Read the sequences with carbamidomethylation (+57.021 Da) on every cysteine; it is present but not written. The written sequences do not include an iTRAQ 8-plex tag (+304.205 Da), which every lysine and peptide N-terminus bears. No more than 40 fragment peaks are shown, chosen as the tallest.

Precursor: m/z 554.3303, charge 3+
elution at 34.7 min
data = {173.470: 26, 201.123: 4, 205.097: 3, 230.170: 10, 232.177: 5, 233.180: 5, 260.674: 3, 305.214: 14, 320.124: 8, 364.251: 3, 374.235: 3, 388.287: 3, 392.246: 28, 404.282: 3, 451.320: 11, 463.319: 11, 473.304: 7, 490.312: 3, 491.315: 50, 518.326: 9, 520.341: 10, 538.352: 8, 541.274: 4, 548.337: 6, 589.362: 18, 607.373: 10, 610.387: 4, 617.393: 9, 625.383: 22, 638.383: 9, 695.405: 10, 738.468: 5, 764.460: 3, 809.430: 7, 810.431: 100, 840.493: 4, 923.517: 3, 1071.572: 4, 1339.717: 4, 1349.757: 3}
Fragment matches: y1 (451.320), y2 (538.352), y3 (625.383), y4 (738.468), b1 (392.246), b2 (491.315), b3 (638.383), b4 (695.405), b5 (810.431), b6 (923.517), y2-18 (520.341), y2-18^2+ (260.674), y3-18 (607.373), b2-18 (473.304), a1 (364.251), a2 (463.319), a3 (610.387), int(LS) (201.123), int(FG) (205.097), int(FGD) (320.124), intact tag (305.214)
Leading candidate: SVFGDILSSK, 0.99
Theoretical neutral mass: 1659.9657 Da; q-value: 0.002; Measured neutral mass: 1659.969 Da; Residues whose order the peaks leave open: none

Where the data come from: The sample was obtained from Saccharomyces cerevisiae. The protein sample was treated with trypsin for digestion. Fragmentation by HCD.